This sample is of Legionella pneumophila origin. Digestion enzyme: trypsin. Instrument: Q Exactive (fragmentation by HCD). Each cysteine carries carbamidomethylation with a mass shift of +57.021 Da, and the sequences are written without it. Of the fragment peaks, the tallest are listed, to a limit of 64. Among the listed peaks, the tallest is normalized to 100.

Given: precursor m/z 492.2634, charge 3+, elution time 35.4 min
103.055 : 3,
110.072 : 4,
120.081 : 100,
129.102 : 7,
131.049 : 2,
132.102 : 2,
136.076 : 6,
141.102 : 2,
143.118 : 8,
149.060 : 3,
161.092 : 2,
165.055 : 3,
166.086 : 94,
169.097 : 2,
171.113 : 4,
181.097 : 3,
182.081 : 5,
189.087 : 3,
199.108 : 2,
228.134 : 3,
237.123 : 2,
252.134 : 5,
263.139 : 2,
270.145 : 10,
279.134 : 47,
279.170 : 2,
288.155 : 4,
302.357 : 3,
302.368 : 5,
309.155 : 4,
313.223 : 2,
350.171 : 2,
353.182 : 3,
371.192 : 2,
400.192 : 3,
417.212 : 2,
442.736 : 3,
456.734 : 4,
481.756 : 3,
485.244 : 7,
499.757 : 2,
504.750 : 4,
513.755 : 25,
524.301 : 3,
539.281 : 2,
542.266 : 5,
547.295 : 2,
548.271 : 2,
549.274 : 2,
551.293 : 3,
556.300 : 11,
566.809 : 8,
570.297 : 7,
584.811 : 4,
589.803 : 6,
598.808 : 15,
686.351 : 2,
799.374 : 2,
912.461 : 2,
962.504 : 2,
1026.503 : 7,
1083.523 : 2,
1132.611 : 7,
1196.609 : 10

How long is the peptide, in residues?
Residues: 14.

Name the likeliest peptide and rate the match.
KGEVHTM[Oxidation]LGGLGIF, 99%

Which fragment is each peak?
  166.086 y1
  279.170 y2
  551.293 b5
  799.374 b7
  400.192 b7(2+)
  912.461 b8
  456.734 b8(2+)
  485.244 b9(2+)
  1026.503 b10
  513.755 b10(2+)
  570.297 b11(2+)
  1196.609 b12
  598.808 b12(2+)
  169.097 b2-17
  199.108 b4-17(2+)
  962.504 b10-64
  504.750 b10-18(2+)
  1132.611 b12-64
  589.803 b12-18(2+)
  143.118 int LG-28
  171.113 int LG
  228.134 int LGG
  110.072 imm(H)
  120.081 imm(F)

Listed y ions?
y1 and y2.

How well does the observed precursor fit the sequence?
+2.3 ppm, based on a calculated m/z of 492.2623.